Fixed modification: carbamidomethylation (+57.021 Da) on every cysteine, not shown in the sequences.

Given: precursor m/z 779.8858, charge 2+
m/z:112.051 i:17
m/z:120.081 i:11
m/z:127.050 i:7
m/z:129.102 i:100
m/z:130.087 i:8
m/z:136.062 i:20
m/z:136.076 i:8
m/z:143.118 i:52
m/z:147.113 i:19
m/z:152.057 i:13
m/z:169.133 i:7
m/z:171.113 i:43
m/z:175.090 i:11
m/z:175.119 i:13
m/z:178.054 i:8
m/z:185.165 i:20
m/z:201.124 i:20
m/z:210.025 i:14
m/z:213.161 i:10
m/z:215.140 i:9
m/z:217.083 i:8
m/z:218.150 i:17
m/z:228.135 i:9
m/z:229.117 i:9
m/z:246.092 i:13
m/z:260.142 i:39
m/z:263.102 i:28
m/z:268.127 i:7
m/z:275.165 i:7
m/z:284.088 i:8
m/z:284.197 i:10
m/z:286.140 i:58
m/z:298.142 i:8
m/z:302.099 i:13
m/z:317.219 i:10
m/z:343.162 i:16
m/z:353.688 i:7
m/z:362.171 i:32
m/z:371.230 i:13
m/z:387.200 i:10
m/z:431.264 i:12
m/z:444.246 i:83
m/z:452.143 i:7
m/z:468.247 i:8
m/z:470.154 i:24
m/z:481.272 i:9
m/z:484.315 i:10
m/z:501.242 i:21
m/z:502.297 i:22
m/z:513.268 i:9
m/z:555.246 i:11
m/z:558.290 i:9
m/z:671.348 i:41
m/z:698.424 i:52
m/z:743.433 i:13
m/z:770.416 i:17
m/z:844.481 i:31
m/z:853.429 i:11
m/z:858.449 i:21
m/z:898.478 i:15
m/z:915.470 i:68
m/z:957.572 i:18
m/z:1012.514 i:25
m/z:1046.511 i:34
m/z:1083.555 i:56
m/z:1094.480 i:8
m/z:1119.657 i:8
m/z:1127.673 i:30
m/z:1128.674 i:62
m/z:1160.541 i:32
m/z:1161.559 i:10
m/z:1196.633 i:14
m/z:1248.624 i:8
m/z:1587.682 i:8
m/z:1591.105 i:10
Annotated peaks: 147.11 y1 +K | 218.15 y2 +A | 317.22 y3 +V | 431.26 y4 +N | 502.30 y5 +A | 698.42 y7 +PV | 858.45 y8 +C | 915.47 y9 +G | 1046.51 y10 +M | 1160.54 y11 +N | 171.11 b2 +GI | 286.14 b3 +D | 513.27 b5 +LN | 129.10 y1-H2O | 130.09 y1-NH3 | 201.12 y2-NH3 | 268.13 b3-H2O | 143.12 a2 | 343.16 internal-DLN
What it could be:
#1 GIDLNMGCPVANVAK (confidence 0.90)
Chemical formula: C65H111N19O21S2
Calculated monoisotopic mass: 1557.7643 Da
Precursor error: -4.7 ppm
Intensity explained: 39%
Observed mass: 1557.757 Da
Probably co-isolated: FDVIANQVGINPDR, 2+, precursor 779.40. Ions: 175.12 y1 | 263.10 b2 | 362.17 b3 | 387.20 y3 | 501.24 y4 | 671.35 y6 | 770.42 y7 | 898.48 y8 | 1012.51 y9 | 1083.56 y10 | 1196.63 y11

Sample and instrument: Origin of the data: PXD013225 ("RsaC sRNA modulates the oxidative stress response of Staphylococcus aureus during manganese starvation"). The sample was prepared from Staphylococcus aureus. Experimental condition: material: cytoplasmic proteins; method: label-free nanoLC-MS/MS. The protease used was trypsin.